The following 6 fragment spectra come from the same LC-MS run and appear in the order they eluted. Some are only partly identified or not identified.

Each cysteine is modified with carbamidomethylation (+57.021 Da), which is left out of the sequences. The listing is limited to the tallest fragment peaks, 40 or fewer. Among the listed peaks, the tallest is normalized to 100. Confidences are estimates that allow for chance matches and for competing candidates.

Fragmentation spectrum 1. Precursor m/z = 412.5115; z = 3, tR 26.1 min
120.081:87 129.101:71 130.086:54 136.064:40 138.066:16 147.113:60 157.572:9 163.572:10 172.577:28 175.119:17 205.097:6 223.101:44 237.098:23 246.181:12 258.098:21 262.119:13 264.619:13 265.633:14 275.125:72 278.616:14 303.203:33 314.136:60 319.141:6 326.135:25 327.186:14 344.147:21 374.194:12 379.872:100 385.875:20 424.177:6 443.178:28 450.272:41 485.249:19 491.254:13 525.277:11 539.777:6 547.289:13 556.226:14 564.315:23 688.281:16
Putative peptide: HHS[Phospho]ETNFGVK (confidence 0.99)
Assignments: 120.081 is imm(F); 129.101 is y1-18; 130.086 is y1-17; 138.066 is b2^2+; 147.113 is y1; 172.577 is b3-98^2+; 205.097 is int. FG; 237.098 is b4-98^2+; 246.181 is y2; 262.119 is int. NF; 275.125 is b2; 303.203 is y3; 319.141 is int. NFG; 344.147 is b3-98; 450.272 is y4; 547.289 is y5-17; 564.315 is y5; 688.281 is b6-98

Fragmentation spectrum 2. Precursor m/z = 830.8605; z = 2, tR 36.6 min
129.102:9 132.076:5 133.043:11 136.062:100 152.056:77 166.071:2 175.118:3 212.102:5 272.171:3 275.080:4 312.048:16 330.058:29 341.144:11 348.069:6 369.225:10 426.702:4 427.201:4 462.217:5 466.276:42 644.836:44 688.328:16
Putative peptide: GGCPGGEATLS[Phospho]QPPPR (confidence 0.50) or GGCPGGEAT[Phospho]LSQPPPR (confidence 0.40)
Assignments (best match): 133.043 is imm(C(cam)); 175.118 is y1; 212.102 is int. PGG; 272.171 is y2; 275.080 is b3; 341.144 is int. PGGE; 369.225 is y3; 466.276 is y4; 644.836 is y13-98^2+

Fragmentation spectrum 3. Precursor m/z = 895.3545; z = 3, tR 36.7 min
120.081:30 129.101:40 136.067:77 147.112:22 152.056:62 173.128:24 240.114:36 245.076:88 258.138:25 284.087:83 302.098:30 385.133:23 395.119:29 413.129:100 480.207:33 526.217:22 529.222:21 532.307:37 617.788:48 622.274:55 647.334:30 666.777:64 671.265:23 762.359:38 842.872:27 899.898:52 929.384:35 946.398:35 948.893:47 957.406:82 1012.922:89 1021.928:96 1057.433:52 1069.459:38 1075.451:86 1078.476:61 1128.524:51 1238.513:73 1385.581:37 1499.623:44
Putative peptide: EGDELEDNGKNFYES[Phospho]DDDQKEK (confidence 0.99)
Assignments: 120.081 is imm(F); 129.101 is y1-18; 147.112 is y1; 245.076 is int. DE; 284.087 is b3-18; 302.098 is b3; 413.129 is b4-18; 526.217 is b5-18; 532.307 is y4; 647.334 is y5; 762.359 is y6; 842.872 is y14-98^2+; 899.898 is y15-98^2+; 957.406 is y16-98^2+; 1021.928 is y17-98^2+; 1075.451 is y9-98; 1078.476 is y18-98^2+; 1238.513 is y10-98; 1385.581 is y11-98; 1499.623 is y12-98

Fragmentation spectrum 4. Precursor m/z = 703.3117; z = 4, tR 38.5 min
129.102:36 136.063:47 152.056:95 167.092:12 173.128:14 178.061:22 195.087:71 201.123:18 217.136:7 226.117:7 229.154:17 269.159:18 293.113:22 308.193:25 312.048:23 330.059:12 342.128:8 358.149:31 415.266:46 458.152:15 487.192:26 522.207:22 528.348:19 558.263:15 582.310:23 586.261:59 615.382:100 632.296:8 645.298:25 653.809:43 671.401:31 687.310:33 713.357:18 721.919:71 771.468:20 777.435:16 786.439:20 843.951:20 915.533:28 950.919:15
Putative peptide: GHYEVTGS[Phospho]DDETGKLQGSGVSLAS[Phospho]KK (confidence 0.95)
Assignments: 129.102 is y1-18; 167.092 is a2; 173.128 is int. VT-28; 195.087 is b2; 201.123 is int. VT; 293.113 is int. YE; 308.193 is y6-98^2+; 358.149 is b3; 415.266 is y4-98; 487.192 is b4; 522.207 is b10-98^2+; 528.348 is y5-98; 558.263 is a5; 586.261 is b5; 615.382 is y6-98; 671.401 is y14-98^2+; 687.310 is b6; 713.357 is y6; 721.919 is y15-98^2+; 771.468 is y8-98; 786.439 is y16-98^2+; 843.951 is y17-98^2+; 950.919 is b19-98^2+

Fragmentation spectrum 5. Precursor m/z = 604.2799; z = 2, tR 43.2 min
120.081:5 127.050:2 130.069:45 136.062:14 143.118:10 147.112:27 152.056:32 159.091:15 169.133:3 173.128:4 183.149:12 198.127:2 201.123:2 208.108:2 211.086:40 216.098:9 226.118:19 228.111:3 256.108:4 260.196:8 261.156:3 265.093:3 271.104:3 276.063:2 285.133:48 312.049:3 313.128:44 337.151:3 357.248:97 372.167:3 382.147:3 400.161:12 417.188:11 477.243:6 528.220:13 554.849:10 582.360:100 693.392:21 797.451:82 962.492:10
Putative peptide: GS[Phospho]WSQPQPLK (confidence 0.99)
Assignments: 127.050 is b2-98; 147.112 is y1; 159.091 is imm(W); 216.098 is int. SQ; 226.118 is int. QP; 260.196 is y2; 313.128 is b3-98; 357.248 is y3; 400.161 is b4-98; 528.220 is b5-98; 582.360 is y5; 693.392 is y6-17; 797.451 is y7

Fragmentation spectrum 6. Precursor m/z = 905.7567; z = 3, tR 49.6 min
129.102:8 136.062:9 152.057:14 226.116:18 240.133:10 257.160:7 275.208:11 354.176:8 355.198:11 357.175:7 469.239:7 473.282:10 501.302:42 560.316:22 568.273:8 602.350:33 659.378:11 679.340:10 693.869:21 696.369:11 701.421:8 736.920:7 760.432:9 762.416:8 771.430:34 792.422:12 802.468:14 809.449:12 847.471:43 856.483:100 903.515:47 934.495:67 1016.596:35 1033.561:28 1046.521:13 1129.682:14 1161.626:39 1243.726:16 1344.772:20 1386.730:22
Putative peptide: S[Phospho]SSLSAANTSQTNPQGAVSSTVSGLQR (confidence 0.25) or SSSLS[Phospho]AANTSQTNPQGAVSSTVSGLQR (confidence 0.20) or SS[Phospho]SLSAANTSQTNPQGAVSSTVSGLQR (confidence 0.15) or SSS[Phospho]LSAANTSQTNPQGAVSSTVSGLQR (confidence 0.15)
Assignments (best match): 354.176 is int. PQGA; 357.175 is b4-98; 473.282 is y4; 560.316 is y5; 659.378 is y6; 693.869 is y14^2+; 760.432 is y7; 847.471 is y8; 934.495 is y9; 1033.561 is y10; 1161.626 is y12; 1386.730 is y14

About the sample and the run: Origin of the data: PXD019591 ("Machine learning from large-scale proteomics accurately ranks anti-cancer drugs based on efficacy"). The specimen is from Homo sapiens. Sample details: material: cancer cell line. Proteolysis was carried out with trypsin. For these measurements the instrument was Q Exactive Plus.